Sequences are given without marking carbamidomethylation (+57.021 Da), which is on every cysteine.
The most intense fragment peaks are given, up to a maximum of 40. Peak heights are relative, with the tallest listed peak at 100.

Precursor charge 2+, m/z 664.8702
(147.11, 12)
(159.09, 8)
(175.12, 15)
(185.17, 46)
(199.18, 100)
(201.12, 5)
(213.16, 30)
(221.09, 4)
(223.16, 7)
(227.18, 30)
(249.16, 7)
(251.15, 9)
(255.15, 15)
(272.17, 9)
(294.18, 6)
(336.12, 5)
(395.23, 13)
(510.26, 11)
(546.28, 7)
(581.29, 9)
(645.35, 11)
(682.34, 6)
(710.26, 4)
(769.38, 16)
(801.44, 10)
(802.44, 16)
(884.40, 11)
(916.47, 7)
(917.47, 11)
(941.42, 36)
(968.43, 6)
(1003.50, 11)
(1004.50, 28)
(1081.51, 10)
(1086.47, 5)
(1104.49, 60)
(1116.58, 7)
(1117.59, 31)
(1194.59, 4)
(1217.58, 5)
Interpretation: LVLSDGVVYAHR (prob. 0.99)
Mods: none | Calculated monoisotopic mass: 1327.7248 Da | Precursor mass error: +0.8 ppm | Explained intensity: 22% | Backbone bonds with an ion: 7 of 11 | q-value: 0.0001 | Observed mass: 1327.726 Da
Peaks accounted for: 175.12 is y1 | 185.17 is a2 | 213.16 is b2 | 546.28 is y4 | 645.35 is y5 | 801.44 is y7 | 916.47 is y8 | 1003.50 is y9 | 1116.58 is y10
Probably mixed in: IIYGDSTADTFK (2+), giving 147.11 is y1 | 227.18 is b2 | 294.18 is y2 | 395.23 is y3 | 510.26 is y4 | 581.29 is y5 | 682.34 is y6 | 769.38 is y7 | 884.40 is y8 | 941.42 is y9 | 1104.49 is y10

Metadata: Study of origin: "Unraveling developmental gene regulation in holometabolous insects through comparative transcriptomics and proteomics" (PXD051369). The sample was obtained from Bombyx mori. Proteolysis: trypsin. Acquired on Orbitrap Exploris 480 with HCD.